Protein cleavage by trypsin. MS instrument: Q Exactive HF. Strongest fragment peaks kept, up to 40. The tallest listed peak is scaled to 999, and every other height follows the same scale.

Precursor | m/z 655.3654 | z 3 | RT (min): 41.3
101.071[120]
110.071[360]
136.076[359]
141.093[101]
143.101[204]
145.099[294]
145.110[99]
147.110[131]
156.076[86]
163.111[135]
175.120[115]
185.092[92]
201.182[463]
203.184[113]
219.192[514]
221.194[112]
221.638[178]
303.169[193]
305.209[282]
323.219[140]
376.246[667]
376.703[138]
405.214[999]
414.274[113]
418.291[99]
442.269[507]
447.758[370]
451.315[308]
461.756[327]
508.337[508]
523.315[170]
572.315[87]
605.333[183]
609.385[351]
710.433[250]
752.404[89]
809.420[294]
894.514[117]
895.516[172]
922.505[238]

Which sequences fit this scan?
{"[iTRAQ8plex]-HYFGLFGQTTGK[iTRAQ8plex]": "99%"}

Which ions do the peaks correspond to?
{"imm(Q)": 101.071, "imm(H)": 110.071, "imm(Y)": 136.076, "b1++": 221.638, "b2++": 303.169, "whole tag": 305.209, "b3++": 376.703, "b4++": 405.214, "a1+": 414.274, "b1+": 442.269, "y1+": 451.315, "b5++": 461.756, "y2+": 508.337, "b2+": 605.333, "y3+": 609.385, "y4+": 710.433, "b3+": 752.404, "b4+": 809.420, "a5+": 894.514, "y6+": 895.516, "b5+": 922.505}

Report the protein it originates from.
small monomeric GTPase (C7M84_005747, A0A3R7QRM9), residues 158 to 169.

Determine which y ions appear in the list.
y1, y2, y3, y4 and y6.

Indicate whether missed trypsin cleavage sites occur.
Zero missed sites.